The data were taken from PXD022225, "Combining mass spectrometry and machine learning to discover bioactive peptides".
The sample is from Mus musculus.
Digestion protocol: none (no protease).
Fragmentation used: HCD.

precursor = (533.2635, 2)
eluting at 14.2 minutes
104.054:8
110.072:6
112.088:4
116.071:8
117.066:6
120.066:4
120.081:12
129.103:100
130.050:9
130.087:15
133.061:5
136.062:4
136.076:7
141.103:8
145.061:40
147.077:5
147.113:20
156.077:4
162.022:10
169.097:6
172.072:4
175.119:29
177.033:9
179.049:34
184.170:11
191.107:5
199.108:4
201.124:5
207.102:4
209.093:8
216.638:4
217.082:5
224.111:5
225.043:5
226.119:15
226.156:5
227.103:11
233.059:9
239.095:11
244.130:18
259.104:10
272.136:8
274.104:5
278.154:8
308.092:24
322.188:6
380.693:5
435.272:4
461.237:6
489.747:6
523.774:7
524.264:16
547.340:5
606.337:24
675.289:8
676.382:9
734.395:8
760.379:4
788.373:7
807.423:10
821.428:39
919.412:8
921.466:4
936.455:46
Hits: {"SGNMERIMK": "confident"}
Modified residues: none; Formula: C42H76N14O14S2; Theoretical neutral mass: 1064.5107 Da; Mass error: +1.7 ppm; Share of listed intensity explained: 37%; Backbone bonds with an ion: 8 of 8; Source protein: Endoplasmin (Hsp90b1, P08113); Protein positions: 655-663; Species: Mus musculus; Neutral mass: 1064.512 Da
Explained peaks:
104.054:8 [imm M]
110.072:6 [unknown]
112.088:4 [imm R-NH3]
116.071:8 [unknown]
117.066:6 [a2]
120.066:4 [unknown]
120.081:12 [unknown]
129.103:100 [y1-H2O]
130.050:9 [unknown]
130.087:15 [y1-NH3]
133.061:5 [unknown]
136.062:4 [unknown]
136.076:7 [unknown]
141.103:8 [unknown]
145.061:40 [b2]
147.077:5 [unknown]
147.113:20 [y1]
156.077:4 [unknown]
162.022:10 [unknown]
169.097:6 [unknown]
172.072:4 [unknown]
175.119:29 [unknown]
177.033:9 [unknown]
179.049:34 [unknown]
184.170:11 [unknown]
191.107:5 [unknown]
199.108:4 [unknown]
201.124:5 [unknown]
207.102:4 [unknown]
209.093:8 [unknown]
216.638:4 [unknown]
217.082:5 [unknown]
224.111:5 [unknown]
225.043:5 [unknown]
226.119:15 [unknown]
226.156:5 [unknown]
227.103:11 [unknown]
233.059:9 [unknown]
239.095:11 [unknown]
244.130:18 [unknown]
259.104:10 [b3]
272.136:8 [unknown]
274.104:5 [unknown]
278.154:8 [y2]
308.092:24 [unknown]
322.188:6 [unknown]
380.693:5 [unknown]
435.272:4 [unknown]
461.237:6 [y7++]
489.747:6 [y8++]
523.774:7 [unknown]
524.264:16 [unknown]
547.340:5 [y4]
606.337:24 [unknown]
675.289:8 [b6]
676.382:9 [y5]
734.395:8 [unknown]
760.379:4 [a7]
788.373:7 [b7]
807.423:10 [y6]
821.428:39 [unknown]
919.412:8 [b8]
921.466:4 [y7]
936.455:46 [unknown]